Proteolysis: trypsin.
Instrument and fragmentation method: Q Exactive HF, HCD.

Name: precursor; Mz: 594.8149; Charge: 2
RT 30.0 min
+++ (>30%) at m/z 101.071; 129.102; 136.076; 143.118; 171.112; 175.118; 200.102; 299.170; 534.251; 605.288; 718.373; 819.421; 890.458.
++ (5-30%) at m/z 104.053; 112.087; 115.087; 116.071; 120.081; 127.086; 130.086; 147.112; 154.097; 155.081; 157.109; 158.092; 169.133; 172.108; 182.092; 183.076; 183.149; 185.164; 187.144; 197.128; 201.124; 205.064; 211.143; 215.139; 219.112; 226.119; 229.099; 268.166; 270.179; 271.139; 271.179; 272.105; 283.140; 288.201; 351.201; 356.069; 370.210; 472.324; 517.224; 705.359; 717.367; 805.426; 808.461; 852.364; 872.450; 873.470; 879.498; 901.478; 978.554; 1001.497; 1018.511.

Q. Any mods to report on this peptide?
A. No, nothing to report.

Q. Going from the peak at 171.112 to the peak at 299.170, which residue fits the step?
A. Peak-to-peak difference 128.058; matches glutamine (Q), residue mass 128.059.

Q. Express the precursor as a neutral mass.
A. 1187.615 Da, the result of (m/z minus 1.00728) times 2.

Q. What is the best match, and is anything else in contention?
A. VAQATLAPMMR
Confidence: high

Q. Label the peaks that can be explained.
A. 175.118 is y1; 534.251 is y4; 605.288 is y5; 718.373 is y6; 819.421 is y7; 890.458 is y8; 1018.511 is y9; 171.112 is b2; 299.170 is b3; 370.210 is b4; 157.109 is y1-H2O; 158.092 is y1-NH3; 517.224 is y4-NH3; 872.450 is y8-H2O; 1001.497 is y9-NH3; 143.118 is a2; 271.179 is a3; 172.108 is internal AQ-CO; 187.144 is internal TL-CO; 197.128 is internal TL-H2O; 200.102 is internal AQ; 215.139 is internal TL; 229.099 is internal PM; 271.139 is internal AQA; 101.071 is imm. Q; 104.053 is imm. M; 112.087 is imm. R-NH3